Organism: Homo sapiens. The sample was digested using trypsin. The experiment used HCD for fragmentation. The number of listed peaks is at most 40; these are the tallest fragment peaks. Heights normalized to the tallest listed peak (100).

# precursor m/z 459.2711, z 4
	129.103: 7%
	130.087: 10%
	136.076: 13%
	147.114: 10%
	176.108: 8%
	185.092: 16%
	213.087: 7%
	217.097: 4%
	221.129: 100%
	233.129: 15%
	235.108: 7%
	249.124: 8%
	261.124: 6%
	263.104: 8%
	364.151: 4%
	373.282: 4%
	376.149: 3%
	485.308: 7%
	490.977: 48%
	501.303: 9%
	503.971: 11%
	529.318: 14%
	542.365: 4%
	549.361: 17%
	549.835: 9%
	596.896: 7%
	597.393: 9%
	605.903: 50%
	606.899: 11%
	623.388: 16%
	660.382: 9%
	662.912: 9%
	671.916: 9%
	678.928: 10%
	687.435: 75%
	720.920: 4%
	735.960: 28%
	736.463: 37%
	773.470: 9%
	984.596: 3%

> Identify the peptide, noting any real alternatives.
TFDPYIIIRARDLIK
Reliability: very high, 99%
Other contenders: none

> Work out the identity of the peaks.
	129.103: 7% y1-18
	130.087: 10% y1-17
	136.076: 13% Imm-Y
	147.114: 10% y1
	176.108: 8% n/a
	185.092: 16% DP-28 internal
	213.087: 7% DP internal
	217.097: 4% n/a
	221.129: 100% a2
	233.129: 15% PY-28 internal
	235.108: 7% FD-28 internal
	249.124: 8% b2
	261.124: 6% PY internal
	263.104: 8% FD internal
	364.151: 4% b3
	373.282: 4% y3
	376.149: 3% DPY internal
	485.308: 7% n/a
	490.977: 48% y12^3
	501.303: 9% n/a
	503.971: 11% n/a
	529.318: 14% y13^3
	542.365: 4% n/a
	549.361: 17% y9^2
	549.835: 9% n/a
	596.896: 7% y10-18^2
	597.393: 9% y10-17^2
	605.903: 50% y10^2
	606.899: 11% n/a
	623.388: 16% n/a
	660.382: 9% n/a
	662.912: 9% n/a
	671.916: 9% n/a
	678.928: 10% y11-17^2
	687.435: 75% y11^2
	720.920: 4% n/a
	735.960: 28% y12^2
	736.463: 37% y12^2 13C
	773.470: 9% n/a
	984.596: 3% n/a

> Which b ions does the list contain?
b2 and b3.

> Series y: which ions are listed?
y1, y3, y9, y10, y11, y12 and y13.